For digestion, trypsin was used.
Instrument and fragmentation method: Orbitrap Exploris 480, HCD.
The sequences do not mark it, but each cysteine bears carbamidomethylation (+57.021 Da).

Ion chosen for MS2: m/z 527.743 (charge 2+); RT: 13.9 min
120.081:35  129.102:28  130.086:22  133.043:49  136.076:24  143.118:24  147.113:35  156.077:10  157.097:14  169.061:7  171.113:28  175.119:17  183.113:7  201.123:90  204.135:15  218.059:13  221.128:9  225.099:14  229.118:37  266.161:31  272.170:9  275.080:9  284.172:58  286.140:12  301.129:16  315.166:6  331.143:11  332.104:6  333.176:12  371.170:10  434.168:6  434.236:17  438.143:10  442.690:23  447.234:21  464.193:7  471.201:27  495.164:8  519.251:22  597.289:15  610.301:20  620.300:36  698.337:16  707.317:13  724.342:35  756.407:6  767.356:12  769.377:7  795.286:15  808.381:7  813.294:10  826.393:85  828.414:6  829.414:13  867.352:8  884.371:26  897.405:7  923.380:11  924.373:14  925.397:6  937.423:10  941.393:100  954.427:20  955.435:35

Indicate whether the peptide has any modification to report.
No.

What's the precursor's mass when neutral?
1053.471 Da, found by subtracting 1.00728 from the m/z and multiplying the difference by 2.

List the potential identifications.
LGCNYYHK (prob. 0.99)

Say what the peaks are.
y(1)-H2O+ = 129.102; y(1)-NH3+ = 130.086; imm(C(cam)) = 133.043; imm(Y) = 136.076; a(2)+ = 143.118; y(1)+ = 147.113; b(2)+ = 171.113; y(2)-H2O+ = 266.161; y(2)+ = 284.172; b(3)+ = 331.143; int GCN = 332.104; int CNY = 438.143; y(6)++ = 442.690; y(3)+ = 447.234; int YYH = 464.193; y(7)++ = 471.201; int GCNY = 495.164; y(4)+ = 610.301; y(5)-NH3+ = 707.317; y(5)+ = 724.342; y(6)-NH3+ = 867.352; y(6)+ = 884.371; y(7)-NH3+ = 924.373; y(7)+ = 941.393

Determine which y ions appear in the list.
y1, y2, y3, y4, y5, y6 and y7.